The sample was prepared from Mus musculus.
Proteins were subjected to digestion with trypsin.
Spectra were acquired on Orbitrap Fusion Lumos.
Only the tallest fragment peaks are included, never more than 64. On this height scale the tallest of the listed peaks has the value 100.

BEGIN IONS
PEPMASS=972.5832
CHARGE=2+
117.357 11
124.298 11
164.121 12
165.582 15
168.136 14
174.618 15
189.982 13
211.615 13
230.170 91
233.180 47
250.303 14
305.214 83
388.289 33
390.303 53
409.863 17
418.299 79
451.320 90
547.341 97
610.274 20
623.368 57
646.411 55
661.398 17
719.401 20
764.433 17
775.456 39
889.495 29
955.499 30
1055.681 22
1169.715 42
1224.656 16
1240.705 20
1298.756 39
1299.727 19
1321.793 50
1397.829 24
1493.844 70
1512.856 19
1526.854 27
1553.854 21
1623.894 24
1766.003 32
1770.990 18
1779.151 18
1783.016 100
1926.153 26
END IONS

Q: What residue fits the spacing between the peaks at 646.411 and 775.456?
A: Gap: 129.045 | Match: glutamate (E) | Residue mass: 129.043

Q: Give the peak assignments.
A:
451.320	y_1 +K(+304.21)
623.368	y_3 +GD
1169.715	y_5 +NK(+304.21)
1298.756	y_6 +E
1397.829	y_7 +V
1526.854	y_8 +E
418.299	b_1 +(+304.21)-L
547.341	b_2 +E
646.411	b_3 +V
775.456	b_4 +E
889.495	b_5 +N
1321.793	b_6 +K(+304.21)
661.398	b_6++
1493.844	b_8 +GD
390.303	a_1
719.401	internal NK(+304.21)GD
305.214	cleaved tag

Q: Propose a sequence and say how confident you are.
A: (+304.21)-LEVENK(+304.21)GDK(+304.21)
Estimated confidence: 0.99
Close rivals: none found